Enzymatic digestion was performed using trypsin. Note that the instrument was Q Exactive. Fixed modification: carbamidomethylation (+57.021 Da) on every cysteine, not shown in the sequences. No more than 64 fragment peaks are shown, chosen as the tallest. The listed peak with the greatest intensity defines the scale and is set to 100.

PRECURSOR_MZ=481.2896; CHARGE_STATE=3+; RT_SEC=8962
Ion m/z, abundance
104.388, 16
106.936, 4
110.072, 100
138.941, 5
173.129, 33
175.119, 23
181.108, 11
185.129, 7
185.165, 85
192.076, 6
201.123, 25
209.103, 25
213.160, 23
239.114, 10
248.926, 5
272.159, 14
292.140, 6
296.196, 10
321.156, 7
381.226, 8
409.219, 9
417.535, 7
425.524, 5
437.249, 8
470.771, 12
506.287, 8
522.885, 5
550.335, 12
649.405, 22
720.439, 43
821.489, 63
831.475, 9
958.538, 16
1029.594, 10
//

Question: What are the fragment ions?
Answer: 175.119: y1 +R; 437.249: y3 +VY; 550.335: y4 +L; 649.405: y5 +V; 720.439: y6 +A; 821.489: y7 +T; 958.538: y8 +H; 1029.594: y9 +A; 213.160: b2 +VL; 321.156: y2-NH3; 470.771: y8-H2O++; 506.287: y9-H2O++; 185.165: a2; 173.129: internal LS-CO; 181.108: internal AH-CO; 185.129: internal LA; 201.123: internal LS; 209.103: internal AH; 239.114: internal HT; 272.159: internal SLA; 409.219: internal SLAH; 110.072: H immonium

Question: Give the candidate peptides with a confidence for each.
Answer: VLSLAHTAVLVYR [confident]

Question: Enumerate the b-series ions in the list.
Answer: b2.